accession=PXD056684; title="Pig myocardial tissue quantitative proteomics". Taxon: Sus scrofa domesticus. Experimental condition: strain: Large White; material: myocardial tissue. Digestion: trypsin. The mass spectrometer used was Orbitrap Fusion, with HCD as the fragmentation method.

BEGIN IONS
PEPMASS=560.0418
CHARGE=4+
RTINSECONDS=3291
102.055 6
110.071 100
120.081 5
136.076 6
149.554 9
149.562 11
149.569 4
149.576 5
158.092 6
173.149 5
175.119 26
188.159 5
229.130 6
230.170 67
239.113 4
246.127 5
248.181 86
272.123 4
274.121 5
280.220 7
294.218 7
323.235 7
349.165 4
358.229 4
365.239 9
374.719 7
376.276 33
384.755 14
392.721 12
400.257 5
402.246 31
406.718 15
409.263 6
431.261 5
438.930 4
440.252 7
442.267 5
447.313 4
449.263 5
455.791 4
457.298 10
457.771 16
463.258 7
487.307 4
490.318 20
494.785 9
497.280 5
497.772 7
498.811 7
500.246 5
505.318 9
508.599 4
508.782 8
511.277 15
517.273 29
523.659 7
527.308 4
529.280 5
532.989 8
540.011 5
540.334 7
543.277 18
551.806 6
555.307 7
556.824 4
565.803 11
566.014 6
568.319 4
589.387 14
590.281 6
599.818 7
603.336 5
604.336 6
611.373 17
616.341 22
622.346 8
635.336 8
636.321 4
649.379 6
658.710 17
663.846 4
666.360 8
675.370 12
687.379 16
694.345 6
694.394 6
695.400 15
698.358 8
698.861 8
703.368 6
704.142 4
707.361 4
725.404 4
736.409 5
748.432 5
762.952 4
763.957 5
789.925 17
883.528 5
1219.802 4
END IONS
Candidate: (tmt)-INM(ox)AHLC(cam)IAGSHAVN(deam)GVAR (very high)
Elemental formula: C91[13C]4H158N29[15N]O28S2; Calculated mass: 2236.1408 Da; Matched intensity: 42%; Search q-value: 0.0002; Neutral mass: 2236.138 Da
Identified fragments:
- 110.071: Imm-H
- 230.170: whole tag
- 402.246: y4
- 517.273: y5
- 175.119: y1
- 616.341: y6
- 543.277: b7^2+
- 611.373: b4-CH4SO
- 687.379: y7
- 406.718: b5^2+
- 675.370: b4
- 457.298: b2
- 698.861: b11-H2O^2+ 13C
- 698.358: b11-H2O^2+
- 635.336: b9^2+
- 540.334: b3-CH4SO
- 463.258: b6^2+
- 599.818: b8^2+
- 158.092: y1-NH3
- 604.336: b3
- 229.130: y2-NH3
- 748.432: b5-CH4SO
- 500.246: y5-NH3
- 663.846: b10^2+
- 707.361: b11^2+
- 272.123: int. VN(deam)G